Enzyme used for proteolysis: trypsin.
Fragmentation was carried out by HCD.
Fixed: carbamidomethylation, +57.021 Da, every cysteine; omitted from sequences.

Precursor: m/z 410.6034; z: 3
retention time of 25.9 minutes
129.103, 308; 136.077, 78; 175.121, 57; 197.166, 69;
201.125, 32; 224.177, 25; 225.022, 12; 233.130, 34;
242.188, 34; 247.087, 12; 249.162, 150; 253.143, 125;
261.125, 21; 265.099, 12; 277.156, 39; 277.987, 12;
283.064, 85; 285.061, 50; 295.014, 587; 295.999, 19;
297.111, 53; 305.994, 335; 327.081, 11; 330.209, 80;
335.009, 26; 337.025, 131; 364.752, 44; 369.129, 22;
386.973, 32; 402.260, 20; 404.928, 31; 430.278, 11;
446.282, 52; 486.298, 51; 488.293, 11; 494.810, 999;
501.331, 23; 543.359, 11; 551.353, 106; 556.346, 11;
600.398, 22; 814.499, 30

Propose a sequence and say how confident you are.
KIPYKVVARR
Match confidence: very strong

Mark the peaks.
136.08 imm. Y | 175.12 y1 | 224.18 b2-H2O | 242.19 b2 | 330.21 y8+++ | 364.75 y6++ | 402.26 y3 | 404.93 precursor-NH3+++ | 446.28 y7++ | 486.30 y8-NH3++ | 488.29 int(PYKV) | 494.81 y8++ | 501.33 y4 | 551.35 y9++ | 600.40 y5